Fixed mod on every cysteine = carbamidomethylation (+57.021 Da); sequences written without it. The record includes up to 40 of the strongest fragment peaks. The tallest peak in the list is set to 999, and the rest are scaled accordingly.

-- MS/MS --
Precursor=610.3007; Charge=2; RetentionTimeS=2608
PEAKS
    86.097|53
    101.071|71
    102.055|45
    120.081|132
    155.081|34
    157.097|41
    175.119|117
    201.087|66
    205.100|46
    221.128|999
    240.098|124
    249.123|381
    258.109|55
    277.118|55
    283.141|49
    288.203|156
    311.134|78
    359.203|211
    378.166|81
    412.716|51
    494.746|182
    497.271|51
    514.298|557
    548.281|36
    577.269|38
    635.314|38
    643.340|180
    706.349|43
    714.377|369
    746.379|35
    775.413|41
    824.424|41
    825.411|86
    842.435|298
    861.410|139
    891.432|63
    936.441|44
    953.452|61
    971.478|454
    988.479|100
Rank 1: TFEQAEPELR (prob. 99%)
Elemental formula: C53H82N14O19 | Calculated monoisotopic mass: 1218.5881 Da | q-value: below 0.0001 | Observed mass: 1218.587 Da
Peak assignments: {"86.097": "imm(L/I)", "101.071": "imm(Q)", "102.055": "imm(E)", "120.081": "imm(F)", "175.119": "y1", "201.087": "internal-AE", "221.128": "a2", "240.098": "internal-EQ-18", "249.123": "b2", "258.109": "internal-EQ", "277.118": "internal-FE", "288.203": "y2", "378.166": "b3", "412.716": "y7-18(2+)", "497.271": "y4-17", "514.298": "y4", "643.340": "y5", "714.377": "y6", "824.424": "y7-18", "825.411": "y7-17", "842.435": "y7", "971.478": "y8"}
Looks chimeric with: TMPGQASPFER, 2+, precursor 610.79. Ions: y4 548.281, y5 635.314, y6 706.349, y8 891.432, y9 988.479

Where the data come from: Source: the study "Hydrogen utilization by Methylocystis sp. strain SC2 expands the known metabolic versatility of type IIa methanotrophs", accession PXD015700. Sample species: Methylocystis hydrogenophila. Recorded for this sample: strain: SC2; material: cells. Proteolysis was carried out with trypsin. Instrument of acquisition: Q Exactive.